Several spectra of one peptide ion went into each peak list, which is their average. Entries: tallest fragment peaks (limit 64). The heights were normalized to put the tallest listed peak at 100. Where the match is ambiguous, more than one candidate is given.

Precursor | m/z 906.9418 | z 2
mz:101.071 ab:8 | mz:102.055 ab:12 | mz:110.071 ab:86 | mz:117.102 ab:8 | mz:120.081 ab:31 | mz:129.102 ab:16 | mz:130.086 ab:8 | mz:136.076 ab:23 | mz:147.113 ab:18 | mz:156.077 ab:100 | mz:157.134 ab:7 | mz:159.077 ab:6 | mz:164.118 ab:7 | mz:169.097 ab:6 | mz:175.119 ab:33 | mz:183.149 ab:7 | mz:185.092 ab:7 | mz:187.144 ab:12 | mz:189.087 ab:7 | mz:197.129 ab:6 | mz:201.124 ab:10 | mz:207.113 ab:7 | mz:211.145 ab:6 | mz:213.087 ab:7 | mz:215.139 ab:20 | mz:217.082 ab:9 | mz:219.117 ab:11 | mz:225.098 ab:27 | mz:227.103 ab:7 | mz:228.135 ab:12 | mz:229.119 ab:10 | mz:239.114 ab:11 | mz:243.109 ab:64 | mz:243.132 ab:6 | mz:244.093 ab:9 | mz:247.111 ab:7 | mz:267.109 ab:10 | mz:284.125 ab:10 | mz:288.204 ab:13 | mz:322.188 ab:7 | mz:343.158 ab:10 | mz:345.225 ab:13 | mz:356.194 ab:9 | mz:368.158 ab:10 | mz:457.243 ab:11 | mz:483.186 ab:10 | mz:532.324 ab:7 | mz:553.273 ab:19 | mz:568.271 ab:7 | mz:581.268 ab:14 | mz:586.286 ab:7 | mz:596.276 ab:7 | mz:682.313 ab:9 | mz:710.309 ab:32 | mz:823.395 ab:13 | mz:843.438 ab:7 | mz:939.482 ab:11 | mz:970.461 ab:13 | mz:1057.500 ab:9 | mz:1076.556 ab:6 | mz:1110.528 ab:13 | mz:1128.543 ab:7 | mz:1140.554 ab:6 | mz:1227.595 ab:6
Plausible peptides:
1. VQDTHELFSAVETLSH: 99%
Modified residues: none
Chemical formula: C79H121N21O28
Calculated monoisotopic mass: 1811.8690 Da
Bond coverage: 13 of 15
Species: Escherichia coli
Stretches of unproven order: V1-Q2, T4-H5
Peak identities:
mz,ion
101.07,imm. Q
102.06,imm. E
110.07,imm. H
120.08,imm. F
156.08,y1
159.08,int. SA
187.14,int. TL-CO
189.09,int. DT-CO
197.13,int. TL-H2O
201.12,int. LS
215.14,int. TL
217.08,int. DT
225.10,y2-H2O
228.14,b2
229.12,int. VE
239.11,int. TH
243.11,y2
243.13,int. EL
244.09,int. QD
267.11,int. HE
343.16,b3
356.19,y3
368.16,int. THE
457.24,y4
483.19,int. DTHE
553.27,a5
568.27,y5-H2O
581.27,b5
586.29,y5
682.31,a6
710.31,b6
823.40,b7
843.44,y8
970.46,b8
1057.50,b9
1110.53,b10-H2O
1128.54,b10
1227.60,b11

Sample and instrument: Organism: Escherichia coli. Fragmentation was done with HCD.